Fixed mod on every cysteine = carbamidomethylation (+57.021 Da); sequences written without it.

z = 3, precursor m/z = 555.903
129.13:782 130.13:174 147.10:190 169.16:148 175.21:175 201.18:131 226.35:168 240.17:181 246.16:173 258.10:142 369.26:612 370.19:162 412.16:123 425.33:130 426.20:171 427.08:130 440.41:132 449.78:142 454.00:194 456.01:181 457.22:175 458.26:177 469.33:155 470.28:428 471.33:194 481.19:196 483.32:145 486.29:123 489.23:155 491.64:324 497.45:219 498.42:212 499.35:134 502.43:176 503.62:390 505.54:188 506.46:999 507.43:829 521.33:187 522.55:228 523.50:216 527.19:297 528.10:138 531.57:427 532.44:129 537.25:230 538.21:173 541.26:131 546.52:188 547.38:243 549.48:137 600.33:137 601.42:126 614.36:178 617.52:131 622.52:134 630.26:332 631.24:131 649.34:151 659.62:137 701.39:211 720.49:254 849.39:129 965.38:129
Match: EKES(ph)PGGAEACTPPR - secure
PTMs: phosphorylation on S4
Chemical formula: C64H105N20O28PS
Matched intensity: 19%
Bond coverage: 6 of 14
Protein match: Microtubule-associated serine/threonine-protein kinase 1 (MAST1, Q9Y2H9)
Position in protein: 1359-1373
Protein's organism: Homo sapiens
Stretches of unproven order: E1-K2, E3-E9
Assigned peaks: [(175.21, "y1"), (369.26, "y3"), (470.28, "y4"), (630.26, "y5"), (701.39, "y6"), (258.10, "b2"), (965.38, "b9"), (483.32, "b9++"), (240.17, "b2-H2O"), (600.33, "b12-H3PO4++"), (370.19, "y3 iso1"), (631.24, "y5 iso1")]

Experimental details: Sample species: Homo sapiens. Run on Orbitrap Fusion Lumos. The fragment scans are low resolution (about ±0.5 m/z).